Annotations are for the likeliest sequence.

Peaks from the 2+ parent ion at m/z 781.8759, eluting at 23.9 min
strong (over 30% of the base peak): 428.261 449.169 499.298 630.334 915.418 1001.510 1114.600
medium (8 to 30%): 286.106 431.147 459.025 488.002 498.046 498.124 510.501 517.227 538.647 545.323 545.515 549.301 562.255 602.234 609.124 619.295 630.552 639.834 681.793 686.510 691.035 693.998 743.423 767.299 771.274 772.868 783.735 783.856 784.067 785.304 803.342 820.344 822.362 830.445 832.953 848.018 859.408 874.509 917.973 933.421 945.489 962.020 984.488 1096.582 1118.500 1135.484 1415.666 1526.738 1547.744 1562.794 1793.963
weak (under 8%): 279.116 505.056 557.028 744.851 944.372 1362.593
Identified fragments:
428.261 y4
499.298 y5
630.334 y6
743.423 y7
830.445 y8
1001.510 y10
1114.600 y11
286.106 b2
449.169 b3
562.255 b4
820.344 b7
933.421 b8
984.488 y10-NH3
1096.582 y11-H2O
549.301 y11-NH3 2+
602.234 b5-NH3
915.418 b8-H2O
1118.500 b10-NH3
772.868 precursor-H2O 2+
Potential peptides:
1. [Acetyl]-ENYLGNSLMAPVGR (90%)
Modifications: acetylation on the N-terminus
Molecular formula: C67H107N19O22S
Monoisotopic mass: 1561.7559 Da
Error: -11.9 ppm
Explained intensity: 53%
Protein match: Multiple myeloma tumor-associated protein 2 (MMTAG2, Q9BU76)
Protein positions: 28-41
Neutral mass: 1561.737 Da
Residues whose order the peaks leave open: E1-N2, G5-N6, P11-R14

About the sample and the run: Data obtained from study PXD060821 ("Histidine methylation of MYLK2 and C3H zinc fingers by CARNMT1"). Species listed for the study: Caenorhabditis elegans and Homo sapiens. Conditions of this sample: strain: Flp-In T-REx 293 (HEK293-derived). Digestion was done with trypsin. MS/MS acquired on timsTOF Pro.